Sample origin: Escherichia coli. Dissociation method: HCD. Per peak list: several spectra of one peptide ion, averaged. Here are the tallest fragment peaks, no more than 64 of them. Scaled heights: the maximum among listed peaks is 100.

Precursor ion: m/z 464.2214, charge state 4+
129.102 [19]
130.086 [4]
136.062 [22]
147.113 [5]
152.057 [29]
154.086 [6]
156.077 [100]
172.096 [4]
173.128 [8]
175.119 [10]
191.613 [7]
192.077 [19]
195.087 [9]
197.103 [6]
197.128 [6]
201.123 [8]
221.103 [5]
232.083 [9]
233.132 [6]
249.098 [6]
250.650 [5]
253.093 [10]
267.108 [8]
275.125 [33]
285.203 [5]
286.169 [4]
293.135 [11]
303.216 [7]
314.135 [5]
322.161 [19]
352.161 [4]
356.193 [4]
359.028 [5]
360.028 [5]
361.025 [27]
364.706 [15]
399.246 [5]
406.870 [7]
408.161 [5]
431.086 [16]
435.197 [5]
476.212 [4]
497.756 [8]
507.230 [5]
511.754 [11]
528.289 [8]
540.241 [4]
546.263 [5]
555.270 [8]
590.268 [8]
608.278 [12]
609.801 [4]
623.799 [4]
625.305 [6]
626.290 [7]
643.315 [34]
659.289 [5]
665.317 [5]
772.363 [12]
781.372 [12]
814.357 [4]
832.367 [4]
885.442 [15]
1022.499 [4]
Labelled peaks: y1 (156.077), int TV-CO (173.128), b3-NH3++ (191.613), int TV (201.123), int EH-H2O (249.098), int DH (253.093), int EH (267.108), y2-H2O (275.125), b2 (285.203), y2 (293.135), b5++ (322.161), int VDH (352.161), b3 (399.246), y3 (408.161), y8-H2O++ (476.212), y4 (507.230), b8++ (511.754), b4 (528.289), b9-H2O++ (546.263), b9++ (555.270), y5-H2O (590.268), y5 (608.278), b10++ (623.799), b5-H2O (625.305), b5-NH3 (626.290), b5 (643.315), b11-H2O++ (665.317), b13-H2O++ (772.363), b13++ (781.372), y7-H2O (814.357), y7 (832.367), b7 (885.442), b8 (1022.499)
Sequences that fit:
1. RKNEDIEHSHTVDHH, 99%
Calculated mass: 1852.8565 Da
Bonds covered: 12 of 14
From protein: Multidrug efflux pump subunit AcrB (acrB, P31224)
Residues: 1035-1049